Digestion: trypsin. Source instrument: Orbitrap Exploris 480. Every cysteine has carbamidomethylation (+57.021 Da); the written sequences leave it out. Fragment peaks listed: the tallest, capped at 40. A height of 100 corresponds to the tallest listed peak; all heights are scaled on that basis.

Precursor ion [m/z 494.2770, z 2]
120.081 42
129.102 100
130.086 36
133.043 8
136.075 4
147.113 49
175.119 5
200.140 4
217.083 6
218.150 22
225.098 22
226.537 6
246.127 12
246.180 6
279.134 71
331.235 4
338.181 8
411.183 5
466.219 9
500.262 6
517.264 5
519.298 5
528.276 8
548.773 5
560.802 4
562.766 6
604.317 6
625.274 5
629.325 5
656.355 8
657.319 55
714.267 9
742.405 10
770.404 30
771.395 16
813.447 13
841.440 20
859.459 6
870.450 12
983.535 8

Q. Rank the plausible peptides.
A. ERLEEIAK
ID confidence: probable
Competing matches: -

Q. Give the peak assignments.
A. 129.10 y1-H2O+; 657.32 b5+; 147.11 y1+; 130.09 y1-NH3+; 770.40 b6+; 218.15 y2+; 841.44 b7+; 813.45 a7+; 742.41 a6+; 528.28 b4+; 629.33 a5+; 200.14 y2-H2O+; 331.24 y3+

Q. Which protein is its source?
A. 3-methyl-2-oxobutanoate dehydrogenase subunit VorB (CBS1_01015, A0ABX5QPV0), residues 291 to 298; the same sequence is also encoded elsewhere (other genes: 1).

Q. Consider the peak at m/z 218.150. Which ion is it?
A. At m/z 218.150 the ion is y2+, which denotes the last 2 residues (AK), charge 1+.

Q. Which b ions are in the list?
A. b4, b5, b6 and b7.

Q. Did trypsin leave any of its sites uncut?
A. Total missed: 1 (after R2).